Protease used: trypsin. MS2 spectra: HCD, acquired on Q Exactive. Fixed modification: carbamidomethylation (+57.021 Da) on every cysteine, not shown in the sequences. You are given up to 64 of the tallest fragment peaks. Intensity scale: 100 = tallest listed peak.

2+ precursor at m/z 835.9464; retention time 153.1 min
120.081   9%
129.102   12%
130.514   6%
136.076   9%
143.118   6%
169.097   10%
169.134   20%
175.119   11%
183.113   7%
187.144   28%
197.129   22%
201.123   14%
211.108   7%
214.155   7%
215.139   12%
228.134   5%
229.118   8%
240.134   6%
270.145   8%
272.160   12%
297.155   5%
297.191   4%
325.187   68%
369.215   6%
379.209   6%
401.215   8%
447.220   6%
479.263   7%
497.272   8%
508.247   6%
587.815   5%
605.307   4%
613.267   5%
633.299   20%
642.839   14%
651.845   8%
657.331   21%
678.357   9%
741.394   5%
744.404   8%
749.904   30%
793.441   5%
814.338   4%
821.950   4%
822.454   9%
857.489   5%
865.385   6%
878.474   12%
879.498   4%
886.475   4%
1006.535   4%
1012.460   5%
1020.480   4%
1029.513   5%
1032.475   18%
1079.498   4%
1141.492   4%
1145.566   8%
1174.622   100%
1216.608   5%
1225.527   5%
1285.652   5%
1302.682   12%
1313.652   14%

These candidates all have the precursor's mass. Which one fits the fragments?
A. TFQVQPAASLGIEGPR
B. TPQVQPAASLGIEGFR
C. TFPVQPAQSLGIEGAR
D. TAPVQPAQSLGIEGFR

The answer is D. Match counts for b and y ions: 1 for A, 5 for B, 2 for C and 14 for D.

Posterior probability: 99%
Ion assignments:
120.081 → imm F
175.119 → y1
270.145 → b3
297.155 → QPA internal
325.187 → PVQ internal
369.215 → b4
379.209 → y3
479.263 → b5-H2O
497.272 → b5
508.247 → y4
587.815 → y11(2+)
642.839 → y12-H2O(2+)
651.845 → y12(2+)
678.357 → y6
741.394 → y14-NH3(2+)
749.904 → y14(2+)
878.474 → y8
1006.535 → y9
1174.622 → y11
1285.652 → y12-NH3
1302.682 → y12